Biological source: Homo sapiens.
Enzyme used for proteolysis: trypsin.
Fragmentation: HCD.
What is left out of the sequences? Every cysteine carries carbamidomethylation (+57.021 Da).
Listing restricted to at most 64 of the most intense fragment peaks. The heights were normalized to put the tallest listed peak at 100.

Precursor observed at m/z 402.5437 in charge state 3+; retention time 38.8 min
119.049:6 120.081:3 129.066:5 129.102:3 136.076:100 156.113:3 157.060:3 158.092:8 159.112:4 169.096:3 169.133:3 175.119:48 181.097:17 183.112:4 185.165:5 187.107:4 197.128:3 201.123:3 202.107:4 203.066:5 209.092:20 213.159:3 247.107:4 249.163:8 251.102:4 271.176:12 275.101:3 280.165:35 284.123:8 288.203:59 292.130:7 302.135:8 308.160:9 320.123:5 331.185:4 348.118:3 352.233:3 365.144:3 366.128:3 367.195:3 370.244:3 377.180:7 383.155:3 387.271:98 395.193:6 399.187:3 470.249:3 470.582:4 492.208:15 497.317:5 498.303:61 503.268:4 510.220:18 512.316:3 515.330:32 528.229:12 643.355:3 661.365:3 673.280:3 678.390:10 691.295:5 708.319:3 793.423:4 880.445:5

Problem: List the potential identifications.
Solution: EPVSDYQVLR (99%)

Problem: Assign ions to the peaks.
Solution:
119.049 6 ?
120.081 3 ?
129.066 5 ?
129.102 3 ?
136.076 100 Y immonium
156.113 3 ?
157.060 3 ?
158.092 8 y1-NH3+
159.112 4 internal-VS-CO
169.096 3 internal-VS-H2O
169.133 3 internal-PV-CO
175.119 48 y1+
181.097 17 ?
183.112 4 ?
185.165 5 internal-VL-CO
187.107 4 internal-VS
197.128 3 internal-PV
201.123 3 ?
202.107 4 ?
203.066 5 internal-SD
209.092 20 b2-H2O+
213.159 3 internal-VL
247.107 4 ?
249.163 8 ?
251.102 4 ?
271.176 12 y2-NH3+
275.101 3 ?
280.165 35 ?
284.123 8 internal-VSD-H2O
288.203 59 y2+
292.130 7 internal-YQ
302.135 8 internal-VSD
308.160 9 b3-H2O+
320.123 5 ?
331.185 4 y5-NH3++
348.118 3 internal-SDY-H2O
352.233 3 ?
365.144 3 ?
366.128 3 internal-SDY
367.195 3 ?
370.244 3 y3-NH3+
377.180 7 ?
383.155 3 ?
387.271 98 y3+
395.193 6 b4-H2O+
399.187 3 internal-PVSD
470.249 3 ?
470.582 4 ?
492.208 15 ?
497.317 5 y4-H2O+
498.303 61 y4-NH3+
503.268 4 ?
510.220 18 b5-H2O+
512.316 3 ?
515.330 32 y4+
528.229 12 b5+
643.355 3 ?
661.365 3 y5-NH3+
673.280 3 b6-H2O+
678.390 10 y5+
691.295 5 b6+
708.319 3 ?
793.423 4 y6+
880.445 5 y7+

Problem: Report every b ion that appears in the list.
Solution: b5 and b6.

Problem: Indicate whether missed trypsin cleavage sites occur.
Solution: None.

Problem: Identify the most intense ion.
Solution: The ion Y immonium gives the peak at m/z 136.076; it corresponds to the immonium ion of tyrosine.